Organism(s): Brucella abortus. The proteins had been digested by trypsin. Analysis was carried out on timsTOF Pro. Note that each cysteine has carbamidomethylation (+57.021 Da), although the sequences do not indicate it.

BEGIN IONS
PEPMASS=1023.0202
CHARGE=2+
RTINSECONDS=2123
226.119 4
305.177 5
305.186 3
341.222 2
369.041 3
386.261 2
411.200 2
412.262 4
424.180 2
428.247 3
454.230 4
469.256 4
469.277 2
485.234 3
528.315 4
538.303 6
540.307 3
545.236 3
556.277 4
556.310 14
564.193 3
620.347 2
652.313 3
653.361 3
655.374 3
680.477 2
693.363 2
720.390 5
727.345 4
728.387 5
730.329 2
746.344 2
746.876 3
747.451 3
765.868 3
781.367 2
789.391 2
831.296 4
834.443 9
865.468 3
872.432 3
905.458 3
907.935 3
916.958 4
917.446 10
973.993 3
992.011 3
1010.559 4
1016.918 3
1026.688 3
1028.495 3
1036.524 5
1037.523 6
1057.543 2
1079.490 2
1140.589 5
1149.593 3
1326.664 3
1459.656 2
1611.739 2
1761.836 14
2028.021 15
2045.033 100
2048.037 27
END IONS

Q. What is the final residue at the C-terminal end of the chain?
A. Lysine (K).

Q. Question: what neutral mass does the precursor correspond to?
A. It is 2044.026 Da, since (m/z − 1.00728) × 2 gives that value.

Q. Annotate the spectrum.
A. y3 = 305.186, y7 = 720.390, y8 = 834.443, y9 = 905.458, y10 = 1036.524, y11 = 1149.593, y17 = 1761.836, y18++ = 916.958, b4 = 412.262, b5 = 469.277, b6 = 556.310, b7 = 653.361, b11 = 1140.589, y17-H2O++ = 872.432, y18-H2O++ = 907.935, b6-H2O = 538.303, a6 = 528.315, p = 2045.033, int. PQDI = 454.230, y10 iso1 = 1037.523

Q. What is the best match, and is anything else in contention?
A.
#1 VIAQGSPQDIMANTNSLTGK [very strong]

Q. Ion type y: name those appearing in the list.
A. y3, y7, y8, y9, y10, y11, y17 and y18.

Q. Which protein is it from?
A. UvrABC system protein A (uvrA, P0C0Z2), residues 594 to 613.